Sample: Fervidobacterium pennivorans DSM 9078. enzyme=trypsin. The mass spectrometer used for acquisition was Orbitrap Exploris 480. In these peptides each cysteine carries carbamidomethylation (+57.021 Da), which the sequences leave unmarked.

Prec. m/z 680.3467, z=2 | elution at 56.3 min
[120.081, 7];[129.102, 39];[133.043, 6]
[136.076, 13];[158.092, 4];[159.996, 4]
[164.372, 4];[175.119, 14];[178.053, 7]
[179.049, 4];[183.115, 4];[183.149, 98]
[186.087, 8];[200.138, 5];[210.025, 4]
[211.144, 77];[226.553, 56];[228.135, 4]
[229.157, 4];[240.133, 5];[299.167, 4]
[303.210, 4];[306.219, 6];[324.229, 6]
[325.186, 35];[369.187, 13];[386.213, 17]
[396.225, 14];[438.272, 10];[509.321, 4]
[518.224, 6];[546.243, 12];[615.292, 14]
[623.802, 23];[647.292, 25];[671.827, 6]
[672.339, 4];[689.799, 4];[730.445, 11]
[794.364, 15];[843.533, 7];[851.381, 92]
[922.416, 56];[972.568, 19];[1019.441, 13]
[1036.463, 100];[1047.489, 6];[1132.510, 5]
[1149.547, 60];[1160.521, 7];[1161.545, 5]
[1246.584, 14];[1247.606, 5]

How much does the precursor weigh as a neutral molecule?
(m/z − 1.00728) × 2 = 1358.679 Da.

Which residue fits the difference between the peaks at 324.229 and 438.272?
Delta = 114.043; match: asparagine (N) (residue mass 114.043).

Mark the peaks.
[(175.119, "y1"), (386.213, "y3"), (546.243, "y4"), (647.292, "y5"), (794.364, "y6"), (851.381, "y7"), (922.416, "y8"), (1036.463, "y9"), (1149.547, "y10"), (1246.584, "y11"), (623.802, "y11²⁺"), (211.144, "b2"), (324.229, "b3"), (438.272, "b4"), (158.092, "y1-NH3"), (369.187, "y3-NH3"), (1019.441, "y9-NH3"), (1132.510, "y10-NH3"), (615.292, "y11-NH3²⁺"), (306.219, "b3-H2O"), (183.149, "a2"), (671.827, "p-NH3²⁺"), (186.087, "internal NA"), (200.138, "internal LN-CO"), (228.135, "internal LN"), (325.186, "internal PLN"), (396.225, "internal PLNA"), (120.081, "imm(F)"), (133.043, "imm(C(cam))")]

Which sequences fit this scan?
1. LPLNAGFTCPNR [very high, 99%]

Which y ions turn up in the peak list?
y1, y3, y4, y5, y6, y7, y8, y9, y10 and y11.

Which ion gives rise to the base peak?
Ion: y9. m/z: 1036.463. Corresponds to the last 9 residues (NAGFTCPNR), charge 1+.

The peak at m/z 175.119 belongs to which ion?
At m/z 175.119 the ion is y1, which denotes the last residue (R), charge 1+.

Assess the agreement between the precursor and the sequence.
Error +1.7 ppm vs. calculated m/z 680.3455.